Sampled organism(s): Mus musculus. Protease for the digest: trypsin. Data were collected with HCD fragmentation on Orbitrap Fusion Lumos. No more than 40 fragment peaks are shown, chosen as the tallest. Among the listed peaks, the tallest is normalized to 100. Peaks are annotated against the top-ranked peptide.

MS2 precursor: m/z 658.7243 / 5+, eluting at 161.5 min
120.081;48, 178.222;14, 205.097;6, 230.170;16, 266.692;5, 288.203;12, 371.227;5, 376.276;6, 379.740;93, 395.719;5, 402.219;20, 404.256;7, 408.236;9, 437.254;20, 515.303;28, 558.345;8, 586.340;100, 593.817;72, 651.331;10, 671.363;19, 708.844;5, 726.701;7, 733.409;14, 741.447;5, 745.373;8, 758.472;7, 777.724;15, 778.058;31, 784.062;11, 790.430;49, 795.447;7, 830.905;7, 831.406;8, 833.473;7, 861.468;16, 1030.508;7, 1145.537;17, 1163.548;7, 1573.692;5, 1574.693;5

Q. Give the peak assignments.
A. 376.276: y1 +K(tmt), 266.692: y2++ +R, 758.472: y4 +PE, 379.740: y4++, 437.254: y5++ +D, 593.817: y8++ +PTD, 651.331: y9++ +D, 708.844: y10++ +D, 830.905: y12++ +PF, 402.219: b2 +(tmt)-GD, 515.303: b3 +L, 586.340: b4 +A, 733.409: b5 +F, 790.430: b6 +G, 861.468: b7 +A, 741.447: y4-NH3, 371.227: y4-NH3++, 558.345: a4, 833.473: a7, 205.097: internal FG, 408.236: internal PGPR, 120.081: Imm-F, 230.170: cleaved tag, 831.406: y12++ M+1

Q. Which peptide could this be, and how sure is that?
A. (tmt)-GDLAFGAPGPRPPS(ph)PFDDPTDDPERK(tmt)
Match confidence: 99%